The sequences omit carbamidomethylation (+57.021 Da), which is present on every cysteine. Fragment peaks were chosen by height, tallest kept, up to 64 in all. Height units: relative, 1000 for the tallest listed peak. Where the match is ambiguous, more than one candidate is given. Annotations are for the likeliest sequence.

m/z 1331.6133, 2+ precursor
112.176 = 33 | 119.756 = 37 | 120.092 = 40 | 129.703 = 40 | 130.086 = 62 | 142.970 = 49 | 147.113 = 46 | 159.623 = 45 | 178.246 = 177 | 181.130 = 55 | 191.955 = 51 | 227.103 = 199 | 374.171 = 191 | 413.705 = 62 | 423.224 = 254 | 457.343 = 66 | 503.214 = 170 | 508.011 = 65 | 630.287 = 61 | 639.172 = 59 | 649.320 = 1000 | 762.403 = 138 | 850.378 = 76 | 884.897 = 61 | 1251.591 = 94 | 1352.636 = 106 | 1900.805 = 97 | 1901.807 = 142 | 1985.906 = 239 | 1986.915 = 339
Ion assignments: 147.113: y1 +K | 423.224: y3 +FE | 649.320: y5 +PE | 762.403: y6 +L | 630.287: b5 | 1251.591: b10 | 1352.636: b11 +T | 1900.805: b16 | 130.086: y1-NH3 | 227.103: int(PE) | 374.171: int(PEF) | 503.214: int(PEFE) | 1901.807: b16 iso1
Top hit: TEENRPLTFYTGCEMALPEFEK, probability 0.90
Elemental formula: C117H176N28O39S2; Theoretical neutral mass: 2661.2091 Da; Matched intensity: 63%; Bonds covered: 7 of 21; Measured neutral mass: 2661.212 Da; Residues the ladder does not order: T1-R5, P6-Y10, G12-A16, P18-E19, F20-E21

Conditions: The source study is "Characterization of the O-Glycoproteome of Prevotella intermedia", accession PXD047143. The origin of the sample is Prevotella intermedia ATCC 25611 = DSM 20706. Experimental condition: strain: ATCC 25611. Digestion: trypsin. The instrument was Orbitrap Fusion Lumos, and the fragmentation method was HCD.